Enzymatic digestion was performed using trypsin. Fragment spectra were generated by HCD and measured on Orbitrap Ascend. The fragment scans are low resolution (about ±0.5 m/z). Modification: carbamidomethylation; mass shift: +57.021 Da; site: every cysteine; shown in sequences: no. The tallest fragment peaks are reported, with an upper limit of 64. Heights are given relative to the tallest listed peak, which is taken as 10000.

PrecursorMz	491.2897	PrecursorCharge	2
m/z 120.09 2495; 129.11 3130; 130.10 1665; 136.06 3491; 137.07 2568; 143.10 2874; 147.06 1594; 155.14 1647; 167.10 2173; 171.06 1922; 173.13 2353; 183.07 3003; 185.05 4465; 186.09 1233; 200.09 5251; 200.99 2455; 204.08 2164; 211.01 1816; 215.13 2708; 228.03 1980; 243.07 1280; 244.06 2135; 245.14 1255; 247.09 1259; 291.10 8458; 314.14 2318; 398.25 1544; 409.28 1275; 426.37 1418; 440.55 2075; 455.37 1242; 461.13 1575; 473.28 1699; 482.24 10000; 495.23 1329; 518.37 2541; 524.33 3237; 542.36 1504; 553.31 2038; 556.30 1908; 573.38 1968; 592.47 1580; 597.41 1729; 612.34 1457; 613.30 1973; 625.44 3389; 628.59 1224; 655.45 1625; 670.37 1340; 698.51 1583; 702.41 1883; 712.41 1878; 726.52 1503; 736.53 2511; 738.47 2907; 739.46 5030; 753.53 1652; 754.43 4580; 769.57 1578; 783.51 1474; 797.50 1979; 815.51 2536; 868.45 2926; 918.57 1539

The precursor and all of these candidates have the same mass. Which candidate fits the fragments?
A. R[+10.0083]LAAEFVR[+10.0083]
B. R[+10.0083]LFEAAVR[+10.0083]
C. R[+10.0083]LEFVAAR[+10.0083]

Answer: C, R[+10.0083]LEFVAAR[+10.0083].

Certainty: secure, 99%
Peaks accounted for: {"482.24": "precursor-H2O++", "185.05": "y1", "815.51": "y7", "120.09": "immonium F", "167.10": "y1-H2O", "797.50": "b7", "573.38": "y5", "556.30": "b4", "702.41": "y6", "655.45": "b5", "726.52": "b6", "426.37": "y4", "409.28": "b3"}